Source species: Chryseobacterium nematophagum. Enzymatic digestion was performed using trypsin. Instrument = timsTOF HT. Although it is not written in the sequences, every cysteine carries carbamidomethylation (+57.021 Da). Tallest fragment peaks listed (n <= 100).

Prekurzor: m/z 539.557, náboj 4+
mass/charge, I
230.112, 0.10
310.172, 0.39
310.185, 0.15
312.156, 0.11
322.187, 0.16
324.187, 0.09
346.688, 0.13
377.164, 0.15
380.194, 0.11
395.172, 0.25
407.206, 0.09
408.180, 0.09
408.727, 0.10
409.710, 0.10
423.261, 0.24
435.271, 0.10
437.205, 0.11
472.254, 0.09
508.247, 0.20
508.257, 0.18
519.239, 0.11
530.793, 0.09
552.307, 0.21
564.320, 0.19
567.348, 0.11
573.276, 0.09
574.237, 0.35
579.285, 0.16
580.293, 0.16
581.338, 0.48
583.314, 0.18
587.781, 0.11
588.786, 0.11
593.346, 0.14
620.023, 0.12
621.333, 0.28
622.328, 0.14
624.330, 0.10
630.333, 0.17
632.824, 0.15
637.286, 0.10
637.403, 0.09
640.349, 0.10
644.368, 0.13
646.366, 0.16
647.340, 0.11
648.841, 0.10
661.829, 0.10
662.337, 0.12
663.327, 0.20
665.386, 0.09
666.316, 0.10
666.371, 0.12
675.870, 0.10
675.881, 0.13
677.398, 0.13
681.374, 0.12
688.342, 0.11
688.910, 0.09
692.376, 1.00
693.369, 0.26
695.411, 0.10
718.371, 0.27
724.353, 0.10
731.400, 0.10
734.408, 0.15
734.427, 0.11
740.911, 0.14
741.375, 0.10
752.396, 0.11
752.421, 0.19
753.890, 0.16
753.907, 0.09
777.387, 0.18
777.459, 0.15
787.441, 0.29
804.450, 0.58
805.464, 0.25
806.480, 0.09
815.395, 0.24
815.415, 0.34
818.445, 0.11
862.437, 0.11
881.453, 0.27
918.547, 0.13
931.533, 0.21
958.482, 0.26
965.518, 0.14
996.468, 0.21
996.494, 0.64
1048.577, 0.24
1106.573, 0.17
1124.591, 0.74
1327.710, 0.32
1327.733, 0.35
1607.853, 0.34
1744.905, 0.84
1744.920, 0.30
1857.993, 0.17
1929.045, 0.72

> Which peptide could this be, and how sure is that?
ILALHEQLLKDESLEIYK (99%)

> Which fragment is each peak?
{"y2": 310.17, "y3": 423.26, "y4": 552.31, "y5": 665.39, "y6": 752.42, "y7": 881.45, "y8": 996.49, "y9": 1124.59, "y11(2+)": 675.88, "y13": 1607.85, "y14": 1744.91, "y15": 1857.99, "y16": 1929.05, "y17(3+)": 681.37, "b6": 677.40, "b7": 805.46, "b8": 918.55, "y5-18(2+)": 324.19, "y6-18": 734.41, "y9-18": 1106.57, "y12-17(2+)": 731.40, "b7-18": 787.44, "a7": 777.46, "int(ALH)": 322.19, "int(LHE)": 380.19, "int(HEQ)": 395.17, "int(LALH)": 435.27}

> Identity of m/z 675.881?
For m/z 675.881, the assignment is y11(2+): the last 11 residues (LLKDESLEIYK), charge 2+.

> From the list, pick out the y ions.
y2, y3, y4, y5, y6, y7, y8, y9, y11, y13, y14, y15, y16 and y17.

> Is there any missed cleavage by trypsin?
Missed after K10; count 1.